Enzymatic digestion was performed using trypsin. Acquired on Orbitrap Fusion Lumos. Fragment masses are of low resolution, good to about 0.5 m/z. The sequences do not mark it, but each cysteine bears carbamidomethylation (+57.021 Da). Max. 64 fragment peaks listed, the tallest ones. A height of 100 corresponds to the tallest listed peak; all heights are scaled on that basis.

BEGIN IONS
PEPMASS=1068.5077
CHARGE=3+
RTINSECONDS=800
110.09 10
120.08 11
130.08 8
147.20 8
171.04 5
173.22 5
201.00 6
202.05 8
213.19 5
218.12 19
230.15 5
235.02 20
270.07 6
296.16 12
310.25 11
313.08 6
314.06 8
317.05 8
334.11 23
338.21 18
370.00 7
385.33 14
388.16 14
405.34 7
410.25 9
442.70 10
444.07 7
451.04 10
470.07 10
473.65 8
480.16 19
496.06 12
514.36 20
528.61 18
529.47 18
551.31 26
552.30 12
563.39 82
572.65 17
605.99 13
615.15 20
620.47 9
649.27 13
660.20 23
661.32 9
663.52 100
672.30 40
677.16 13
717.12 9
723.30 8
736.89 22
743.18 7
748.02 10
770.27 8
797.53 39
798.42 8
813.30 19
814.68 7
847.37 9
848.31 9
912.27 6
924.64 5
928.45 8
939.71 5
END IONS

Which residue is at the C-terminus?
It is lysine (K).

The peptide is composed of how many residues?
The peptide has 30 residues.

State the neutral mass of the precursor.
3202.501 Da; that is (m/z − 1.00728) times 3.

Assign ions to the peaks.
y1 +K	147.20
y2 +A	218.12
y3 +V	317.05
y4 +Y	480.16
y5 +A	551.31
y7 +YV	813.30
b3 +(pyro)-QII	338.21
b6 +ANH	660.20
b7 +H	797.53
b8 +M	928.45
b12^2	672.30
b18^2	939.71
y1-17	130.08
a3	310.25
b10-18^2 or b16-18^3	563.39
b12-18^2 or y12^2	663.52
imm. H	110.09
imm. F	120.08
y5 M+1	552.30
b6 M+1	661.32
b7 M+1	798.42

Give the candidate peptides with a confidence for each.
1) (pyro)-QIIANHHMQSISFASGGDPDTAEYVAYVAK	99%

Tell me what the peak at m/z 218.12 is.
Peak m/z 218.12 -> y2: the last 2 residues (AK), charge 1+.